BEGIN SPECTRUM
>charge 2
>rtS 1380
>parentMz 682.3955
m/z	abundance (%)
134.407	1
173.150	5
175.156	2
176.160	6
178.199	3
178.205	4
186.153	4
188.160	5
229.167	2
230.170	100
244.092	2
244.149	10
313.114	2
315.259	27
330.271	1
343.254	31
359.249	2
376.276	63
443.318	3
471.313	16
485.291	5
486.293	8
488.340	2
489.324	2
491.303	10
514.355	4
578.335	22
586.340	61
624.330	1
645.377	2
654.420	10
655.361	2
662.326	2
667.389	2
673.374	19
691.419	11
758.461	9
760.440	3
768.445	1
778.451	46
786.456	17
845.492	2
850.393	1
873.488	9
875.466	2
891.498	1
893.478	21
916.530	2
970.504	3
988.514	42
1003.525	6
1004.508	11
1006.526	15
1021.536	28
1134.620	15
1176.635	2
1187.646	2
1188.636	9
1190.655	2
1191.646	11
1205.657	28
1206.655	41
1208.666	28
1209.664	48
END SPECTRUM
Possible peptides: {"(+229.16)-IQDSLSDK(+229.16)": "90%"}
Mods: a TMT 6/10/11-plex tag on the N-terminus and a TMT 6/10/11-plex tag on K8
Formula: C53[13C]8H104N12[15N]2O20
Bonds covered: 7 of 7
Peak annotations:
y1: 376.276
y2: 491.303
y3: 578.335
y4: 691.419
y5: 778.451
y6: 893.478
y7: 1021.536
b1: 343.254
b2: 471.313
b3: 586.340
b4: 673.374
b5: 786.456
b6: 873.488
b7: 988.514
y1-NH3: 359.249
y5-H2O: 760.440
y6-H2O: 875.466
y7-H2O: 1003.525
y7-NH3: 1004.508
b4-H2O: 655.361
b5-H2O: 768.445
b7-H2O: 970.504
a1: 315.259
a2: 443.318
a4: 645.377
a5: 758.461
a6: 845.492
int. QD: 244.092
intact tag: 230.170

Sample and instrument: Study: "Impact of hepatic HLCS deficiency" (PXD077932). This sample is of Mus musculus origin. The sample: run type: fraction series; material: liver; genotype: Hlcs floxed; time: 24 h fasted; tmt mix: eGFP-injected control and iCre-injected Hlcs liver knockout; fraction: 1. Peptides were produced with trypsin as the protease. Which instrument and fragmentation? Orbitrap Fusion Lumos and HCD.